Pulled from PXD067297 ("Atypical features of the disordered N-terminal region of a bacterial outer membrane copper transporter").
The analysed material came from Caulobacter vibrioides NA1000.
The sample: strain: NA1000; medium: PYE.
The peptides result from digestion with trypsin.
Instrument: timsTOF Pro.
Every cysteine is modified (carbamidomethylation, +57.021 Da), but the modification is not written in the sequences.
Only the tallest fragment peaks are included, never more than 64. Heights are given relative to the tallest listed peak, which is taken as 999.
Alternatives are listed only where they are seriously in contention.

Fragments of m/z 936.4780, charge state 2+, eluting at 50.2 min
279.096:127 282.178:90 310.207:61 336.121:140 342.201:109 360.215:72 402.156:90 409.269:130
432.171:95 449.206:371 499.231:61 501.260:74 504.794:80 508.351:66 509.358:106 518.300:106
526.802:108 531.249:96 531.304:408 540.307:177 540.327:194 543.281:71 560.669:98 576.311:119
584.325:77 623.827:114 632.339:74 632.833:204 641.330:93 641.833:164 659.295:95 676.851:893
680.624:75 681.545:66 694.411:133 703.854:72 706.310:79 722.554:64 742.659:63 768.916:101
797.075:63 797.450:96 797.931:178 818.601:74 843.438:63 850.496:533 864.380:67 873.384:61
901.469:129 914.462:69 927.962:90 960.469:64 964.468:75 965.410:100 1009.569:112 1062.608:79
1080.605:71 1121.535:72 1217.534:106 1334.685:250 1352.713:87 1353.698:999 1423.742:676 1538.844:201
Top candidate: VPVLVDAGVGTASDAAIGME - 99%
PTMs: none; Formula: C80H134N20O29S; Monoisotopic mass: 1870.9346 Da; Explained intensity: 29%; Cleavages seen: 11 of 19; Organism: Caulobacter vibrioides; Observed mass: 1870.941 Da; Specificity: one end was not made by the enzyme
Interpreted peaks: y(2)+ at 279.096; y(3)+ at 336.121; y(4)+ at 449.206; y(7)+ at 706.310; y(9)+ at 864.380; y(10)+ at 965.410; y(12)+ at 1121.535; b(5)+ at 508.351; b(7)+ at 694.411; b(9)+ at 850.496; b(15)+ at 1352.713; b(16)+ at 1423.742; b(15)-H2O+ at 1334.685; precursor-NH3++ at 927.962